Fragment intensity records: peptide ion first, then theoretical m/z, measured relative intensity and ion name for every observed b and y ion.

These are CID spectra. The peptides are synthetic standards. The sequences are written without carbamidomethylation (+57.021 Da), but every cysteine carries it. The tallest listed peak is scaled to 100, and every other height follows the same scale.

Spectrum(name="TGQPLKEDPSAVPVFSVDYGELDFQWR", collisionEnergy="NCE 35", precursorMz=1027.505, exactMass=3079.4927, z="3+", data=[(361.198, 7, "y2"), (483.748, 1, "b9++"), (489.257, 10, "y3"), (497.272, 3, "b5"), (562.783, 7, "b11++"), (612.317, 5, "b12++"), (625.367, 2, "b6"), (636.325, 22, "y4"), (660.843, 2, "b13++"), (710.378, 7, "b14++"), (714.333, 3, "y11++"), (751.352, 34, "y5"), (754.409, 3, "b7"), (757.849, 2, "y12++"), (783.912, 4, "b15++"), (827.428, 7, "b16++"), (831.383, 6, "y13++"), (864.436, 19, "y6"), (869.436, 20, "b8"), (876.962, 8, "b17++"), (929.444, 74, "y15++"), (934.475, 14, "b18++"), (966.489, 3, "b9"), (978.978, 4, "y16++"), (993.479, 14, "y7"), (1014.497, 2, "y17++"), (1016.007, 23, "b19++"), (1044.518, 4, "b20++"), (1050.500, 36, "y8"), (1053.521, 4, "b10"), (1106.539, 12, "y19++"), (1109.039, 11, "b21++"), (1124.558, 11, "b11"), (1164.053, 2, "y20++"), (1165.581, 28, "b22++"), (1213.564, 14, "y9"), (1223.095, 6, "b23++"), (1223.627, 100, "b12"), (1292.621, 2, "y22++"), (1296.629, 11, "b24++"), (1320.679, 2, "b13"), (1328.591, 28, "y10"), (1349.163, 3, "y23++"), (1360.658, 16, "b25++"), (1419.748, 5, "b14"), (1427.659, 5, "y11"), (1453.698, 13, "b26++"), (1514.691, 6, "y12"), (1566.816, 3, "b15"), (1661.759, 3, "y13"), (1857.881, 7, "y15")])

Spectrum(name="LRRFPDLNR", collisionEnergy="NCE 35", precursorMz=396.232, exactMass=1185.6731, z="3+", data=[(175.119, 31, "y1"), (201.627, 5, "y3++"), (213.650, 41, "b3++"), (259.140, 3, "y4++"), (270.192, 5, "b2"), (287.185, 21, "b4++"), (289.162, 21, "y2"), (307.666, 23, "y5++"), (335.711, 10, "b5++"), (381.201, 23, "y6++"), (402.246, 100, "y3"), (426.294, 8, "b3"), (449.767, 25, "b7++"), (459.251, 26, "y7++"), (506.788, 80, "b8++"), (517.273, 39, "y4"), (537.302, 3, "y8++"), (573.362, 13, "b4"), (614.326, 34, "y5"), (670.415, 2, "b5"), (761.394, 7, "y6")])

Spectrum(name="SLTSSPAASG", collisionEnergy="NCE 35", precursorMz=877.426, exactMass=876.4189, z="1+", data=[(402.198, 79, "y5"), (476.235, 4, "b5"), (489.230, 16, "y6"), (573.288, 3, "b6"), (576.262, 10, "y7"), (644.325, 15, "b7"), (677.310, 21, "y8"), (715.362, 75, "b8"), (790.394, 1, "y9"), (802.394, 100, "b9")])

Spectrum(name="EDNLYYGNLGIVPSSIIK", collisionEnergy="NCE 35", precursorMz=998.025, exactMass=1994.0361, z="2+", data=[(359.120, 1, "b3"), (460.313, 2, "y4"), (472.204, 3, "b4"), (547.345, 2, "y5"), (635.267, 6, "b5"), (644.398, 100, "y6"), (743.466, 55, "y7"), (798.330, 6, "b6"), (855.352, 2, "b7"), (856.550, 6, "y8"), (913.572, 41, "y9"), (969.395, 2, "b8"), (1026.656, 8, "y10"), (1082.479, 10, "b9"), (1139.500, 2, "b10"), (1140.699, 7, "y11"), (1197.720, 27, "y12"), (1252.584, 13, "b11"), (1351.653, 27, "b12"), (1360.783, 25, "y13"), (1523.847, 8, "y14")])

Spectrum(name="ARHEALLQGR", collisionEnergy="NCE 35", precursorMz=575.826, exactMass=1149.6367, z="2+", data=[(175.119, 9, "y1"), (228.146, 22, "b2"), (232.140, 5, "y2"), (283.146, 8, "b5++"), (329.206, 12, "y6++"), (339.688, 34, "b6++"), (360.199, 8, "y3"), (365.204, 11, "b3"), (396.230, 17, "b7++"), (460.259, 47, "b8++"), (462.257, 66, "y8++"), (473.283, 16, "y4"), (488.770, 21, "b9++"), (494.247, 40, "b4"), (540.307, 34, "y9++"), (565.284, 26, "b5"), (586.367, 15, "y5"), (657.404, 93, "y6"), (678.368, 31, "b6"), (786.447, 53, "y7"), (791.452, 36, "b7"), (919.511, 17, "b8"), (923.506, 100, "y8"), (976.532, 16, "b9")])

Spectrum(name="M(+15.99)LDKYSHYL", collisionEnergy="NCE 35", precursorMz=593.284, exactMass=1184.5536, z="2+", data=[(252.628, 1, "b4++"), (260.132, 1, "y4++"), (261.127, 8, "b2"), (295.165, 16, "y2"), (334.160, 1, "b5++"), (376.154, 5, "b3"), (432.224, 9, "y3"), (446.205, 32, "b7++"), (463.224, 5, "y7++"), (504.249, 9, "b4"), (519.256, 17, "y4"), (527.737, 100, "b8++"), (667.312, 3, "b5"), (682.320, 7, "y5"), (754.344, 3, "b6"), (810.414, 7, "y6"), (891.403, 22, "b7"), (925.441, 6, "y7")])